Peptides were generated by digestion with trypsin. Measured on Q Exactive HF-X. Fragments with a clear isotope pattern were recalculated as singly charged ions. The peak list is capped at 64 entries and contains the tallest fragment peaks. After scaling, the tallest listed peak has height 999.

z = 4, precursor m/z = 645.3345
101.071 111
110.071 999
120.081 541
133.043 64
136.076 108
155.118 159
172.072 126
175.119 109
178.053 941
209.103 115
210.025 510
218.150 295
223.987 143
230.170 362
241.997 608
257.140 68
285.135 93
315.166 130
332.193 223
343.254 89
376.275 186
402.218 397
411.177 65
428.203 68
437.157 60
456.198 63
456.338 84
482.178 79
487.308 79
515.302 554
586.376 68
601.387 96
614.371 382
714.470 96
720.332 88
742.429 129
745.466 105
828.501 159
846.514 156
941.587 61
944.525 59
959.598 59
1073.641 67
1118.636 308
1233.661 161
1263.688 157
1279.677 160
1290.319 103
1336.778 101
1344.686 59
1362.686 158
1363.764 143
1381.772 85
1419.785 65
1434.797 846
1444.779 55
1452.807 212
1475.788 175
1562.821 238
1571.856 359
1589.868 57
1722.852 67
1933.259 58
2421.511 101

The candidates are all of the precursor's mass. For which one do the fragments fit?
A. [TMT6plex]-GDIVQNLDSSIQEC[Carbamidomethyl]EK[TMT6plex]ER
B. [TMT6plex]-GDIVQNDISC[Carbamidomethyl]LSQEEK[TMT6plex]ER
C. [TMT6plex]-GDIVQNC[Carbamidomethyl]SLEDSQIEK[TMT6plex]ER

(C)
Totals of matched b and y ions: 6 for A, 6 for B and 10 for C.

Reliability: 0.99
Fragment annotation:
515.302 → b(3)+
402.218 → b(2)+
614.371 → b(4)+
230.170 → whole tag
1118.636 → y(7)+
1562.821 → y(11)+
1475.788 → y(10)+
1233.661 → y(8)+
742.429 → b(5)+
101.071 → imm Q
175.119 → y(1)+
487.308 → a(3)+
586.376 → a(4)+
1722.852 → y(12)+
133.043 → imm C(cam)
1344.686 → y(9)-H2O+